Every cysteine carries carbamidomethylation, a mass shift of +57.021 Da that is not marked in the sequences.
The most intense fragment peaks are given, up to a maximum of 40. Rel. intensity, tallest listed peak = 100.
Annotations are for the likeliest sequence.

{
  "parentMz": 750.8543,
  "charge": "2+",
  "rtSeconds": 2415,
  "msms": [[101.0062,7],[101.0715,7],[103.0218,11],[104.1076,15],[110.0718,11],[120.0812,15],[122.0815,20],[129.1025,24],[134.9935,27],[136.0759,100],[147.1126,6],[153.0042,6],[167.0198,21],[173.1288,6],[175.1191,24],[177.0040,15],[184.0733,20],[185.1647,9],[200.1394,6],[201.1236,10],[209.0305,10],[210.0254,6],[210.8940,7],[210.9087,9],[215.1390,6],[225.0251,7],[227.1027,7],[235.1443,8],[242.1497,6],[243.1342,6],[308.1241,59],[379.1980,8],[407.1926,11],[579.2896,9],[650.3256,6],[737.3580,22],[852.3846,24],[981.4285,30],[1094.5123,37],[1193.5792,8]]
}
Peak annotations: 175.1191 [y1+ +R], 579.2896 [y5+], 650.3256 [y6+ +A], 737.3580 [y7+ +S], 852.3846 [y8+ +D], 981.4285 [y9+ +E], 1094.5123 [y10+ +L], 1193.5792 [y11+ +V], 308.1241 [b3+ +SGY], 407.1926 [b4+ +V], 379.1980 [a4+], 215.1390 [int. LE-CO], 243.1342 [int. LE], 120.0812 [immonium F], 136.0759 [immonium Y]
Proposed peptide: SGYVLEDSAGFAER
Match confidence: 0.99
Also possible: nothing close
Modified residues: none | Elemental formula: C65H97N17O24 | Share of listed intensity explained: 56% | Bonds covered: 8 of 13 | Order taken from the database: S1-Y3, G10-E13

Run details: Sampled organism(s): Macrostomum lignano. Recorded for this sample: strain: DV1. The proteins were cleaved with trypsin. Instrument: Q Exactive; fragmentation: HCD.